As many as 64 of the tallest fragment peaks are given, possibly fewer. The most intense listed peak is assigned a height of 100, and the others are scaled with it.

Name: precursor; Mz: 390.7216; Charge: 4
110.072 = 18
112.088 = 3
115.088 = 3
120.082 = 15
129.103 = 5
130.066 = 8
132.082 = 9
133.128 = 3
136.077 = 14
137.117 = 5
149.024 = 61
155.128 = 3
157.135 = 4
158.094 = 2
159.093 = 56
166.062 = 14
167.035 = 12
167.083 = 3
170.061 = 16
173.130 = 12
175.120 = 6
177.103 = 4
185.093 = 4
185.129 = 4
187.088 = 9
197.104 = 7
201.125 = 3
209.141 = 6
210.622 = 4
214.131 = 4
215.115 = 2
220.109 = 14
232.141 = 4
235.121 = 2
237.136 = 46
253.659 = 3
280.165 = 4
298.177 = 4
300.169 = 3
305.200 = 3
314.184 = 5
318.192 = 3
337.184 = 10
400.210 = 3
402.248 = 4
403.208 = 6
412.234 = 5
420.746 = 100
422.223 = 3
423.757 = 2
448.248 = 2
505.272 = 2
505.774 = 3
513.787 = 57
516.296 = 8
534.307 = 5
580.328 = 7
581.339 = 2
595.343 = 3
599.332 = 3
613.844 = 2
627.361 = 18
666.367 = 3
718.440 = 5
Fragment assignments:
y(1) 175.120
y(2) 232.141
y(4) 402.248
y(6) 627.361
y(6)++ 314.184
y(8)++ 420.746
y(9)++ 513.787
y(11)++ 613.844
b(2) 237.136
b(5) 534.307
y(1)-NH3 158.094
y(2)-H2O 214.131
y(2)-NH3 215.115
y(8)-NH3++ 412.234
y(9)-NH3++ 505.272
b(4)-H2O 403.208
b(5)-H2O 516.296
a(2) 209.141
int(PS-H2O) 167.083
int(SL-CO) 173.130
int(PS) 185.093
int(SL) 201.125
int(HP) 235.121
int(PSL-H2O) 280.165
int(PSL) 298.177
int(WGR) 400.210
immonium H 110.072
immonium R-NH3 112.088
immonium W 159.093
First choice: VHPSLWGRPQGLGR, 99%
Mods: none | Theoretical neutral mass: 1558.8481 Da | Protein: Stabilin-1 (STAB1, Q9NY15) | Protein positions: 1931-1944 | Taxon: Homo sapiens | Precursor neutral mass: 1558.857 Da

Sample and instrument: Source organism: Homo sapiens. Sample details: extract: whole proteome; method: triplex SILAC (light/medium/heavy), basic reversed-phase fractionation, Q Exactive; silac mix: light DMSO, medium lenalidomide 1 uM, heavy lenalidomide 10 uM; fraction: 21. Frag. method: HCD.